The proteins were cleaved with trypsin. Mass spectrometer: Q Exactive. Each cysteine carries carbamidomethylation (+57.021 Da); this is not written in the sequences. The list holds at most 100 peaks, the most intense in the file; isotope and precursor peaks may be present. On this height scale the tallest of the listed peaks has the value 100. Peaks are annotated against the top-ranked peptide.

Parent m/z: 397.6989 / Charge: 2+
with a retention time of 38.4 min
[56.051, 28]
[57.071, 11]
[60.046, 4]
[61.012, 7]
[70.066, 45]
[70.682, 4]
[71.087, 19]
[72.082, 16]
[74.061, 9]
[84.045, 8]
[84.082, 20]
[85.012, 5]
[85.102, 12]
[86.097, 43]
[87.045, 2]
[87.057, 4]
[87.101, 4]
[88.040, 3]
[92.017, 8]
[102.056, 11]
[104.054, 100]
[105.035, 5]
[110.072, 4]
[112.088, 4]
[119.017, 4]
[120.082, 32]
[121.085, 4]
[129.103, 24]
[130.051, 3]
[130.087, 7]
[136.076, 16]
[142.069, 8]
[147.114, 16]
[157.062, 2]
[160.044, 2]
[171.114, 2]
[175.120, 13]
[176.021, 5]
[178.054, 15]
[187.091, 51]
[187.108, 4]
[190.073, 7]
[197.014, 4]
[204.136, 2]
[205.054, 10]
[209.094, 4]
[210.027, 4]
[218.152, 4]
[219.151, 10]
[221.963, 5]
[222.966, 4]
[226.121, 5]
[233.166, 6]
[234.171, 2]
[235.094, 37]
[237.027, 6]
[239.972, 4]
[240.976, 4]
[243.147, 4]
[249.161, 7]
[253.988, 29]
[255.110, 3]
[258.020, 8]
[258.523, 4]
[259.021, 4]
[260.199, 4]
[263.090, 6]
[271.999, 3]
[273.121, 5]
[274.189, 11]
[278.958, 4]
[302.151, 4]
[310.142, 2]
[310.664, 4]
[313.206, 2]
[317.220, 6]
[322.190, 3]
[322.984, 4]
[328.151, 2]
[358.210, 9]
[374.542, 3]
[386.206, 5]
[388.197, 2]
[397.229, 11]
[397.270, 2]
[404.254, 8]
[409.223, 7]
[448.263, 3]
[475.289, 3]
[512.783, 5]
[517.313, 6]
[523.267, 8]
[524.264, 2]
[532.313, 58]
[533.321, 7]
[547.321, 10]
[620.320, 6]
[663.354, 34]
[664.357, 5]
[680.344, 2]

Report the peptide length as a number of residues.
Residues: 8.

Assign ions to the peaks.
imm S (60.046) | imm K-NH3 (84.082) | imm L/I (86.097) | imm L/I isotope (87.101) | imm M (104.054) | y1-H2O (129.103) | y1-NH3 (130.087) | y1 (147.114) | a2 (235.094) | y2 (260.199) | b2 (263.090) | internal-GASG (273.121) | y3 (317.220) | y4 (404.254) | y5 (475.289) | y6 (532.313) | y6 isotope (533.321) | y7 (663.354) | y7 isotope (664.357)

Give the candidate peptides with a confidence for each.
MMGASGLK
Assignment confidence: 0.99

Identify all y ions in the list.
y1, y2, y3, y4, y5, y6 and y7.

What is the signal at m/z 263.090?
The peak at m/z 263.090 is b2: the first 2 residues (MM), charge 1+.

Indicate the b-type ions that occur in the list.
b2.

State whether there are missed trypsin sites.
Missed cleavages: none.